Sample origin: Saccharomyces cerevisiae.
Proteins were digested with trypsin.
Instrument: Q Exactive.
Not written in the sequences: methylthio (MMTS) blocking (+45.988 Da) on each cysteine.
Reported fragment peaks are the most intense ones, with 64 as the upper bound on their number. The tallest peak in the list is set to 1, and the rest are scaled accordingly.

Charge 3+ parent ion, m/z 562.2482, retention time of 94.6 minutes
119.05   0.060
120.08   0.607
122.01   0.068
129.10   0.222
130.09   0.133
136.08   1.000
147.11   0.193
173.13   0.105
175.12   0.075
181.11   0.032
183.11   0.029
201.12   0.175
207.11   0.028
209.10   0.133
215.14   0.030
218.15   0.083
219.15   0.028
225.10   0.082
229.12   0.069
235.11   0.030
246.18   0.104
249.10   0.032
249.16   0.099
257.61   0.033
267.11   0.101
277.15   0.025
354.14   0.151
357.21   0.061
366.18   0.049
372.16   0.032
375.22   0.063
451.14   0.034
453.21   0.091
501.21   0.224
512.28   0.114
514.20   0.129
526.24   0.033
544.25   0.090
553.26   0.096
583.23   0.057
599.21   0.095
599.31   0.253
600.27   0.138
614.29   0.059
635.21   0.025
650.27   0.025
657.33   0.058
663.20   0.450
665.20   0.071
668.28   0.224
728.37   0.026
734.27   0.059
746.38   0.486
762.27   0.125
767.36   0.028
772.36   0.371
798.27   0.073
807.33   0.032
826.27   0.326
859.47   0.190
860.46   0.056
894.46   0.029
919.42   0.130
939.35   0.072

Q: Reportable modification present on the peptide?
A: Modified: yes (oxidation on M3).

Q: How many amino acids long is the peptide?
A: 14 residues in total.

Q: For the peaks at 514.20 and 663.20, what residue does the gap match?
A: The spacing comes out at 149.00. That corresponds to cysteine (C) with methylthio (MMTS) blocking, residue mass 149.00.

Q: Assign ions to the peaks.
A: 136.08 = immonium Y, 120.08 = immonium F, 746.38 = y6, 663.20 = b6, 826.27 = b7, 599.31 = y5, 501.21 = internal-FSHE, 129.10 = y1-18, 147.11 = y1, 859.47 = y7, 201.12 = internal-EV-28, 354.14 = internal-SHE, 209.10 = b2, 130.09 = y1-17, 514.20 = b5, 762.27 = b7-64, 512.28 = y4, 246.18 = y2, 267.11 = internal-HE, 249.16 = internal-YL-28, 599.21 = b6-64, 453.21 = internal-SHEV, 225.10 = internal-SH, 798.27 = a7, 939.35 = b8, 229.12 = internal-EV, 375.22 = y3, 357.21 = y3-18, 366.18 = internal-HEV, 257.61 = b5^2, 181.11 = a2, 249.10 = internal-HE-18, 372.16 = internal-FSH, 235.11 = internal-FS, 207.11 = internal-FS-28, 728.37 = y6-18, 277.15 = internal-YL, 635.21 = a6

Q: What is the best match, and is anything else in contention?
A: HAM(ox)TGCYLFSHEVK, 0.99

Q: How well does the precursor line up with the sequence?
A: Since the calculated m/z is 562.2475, the error works out to +1.2 ppm.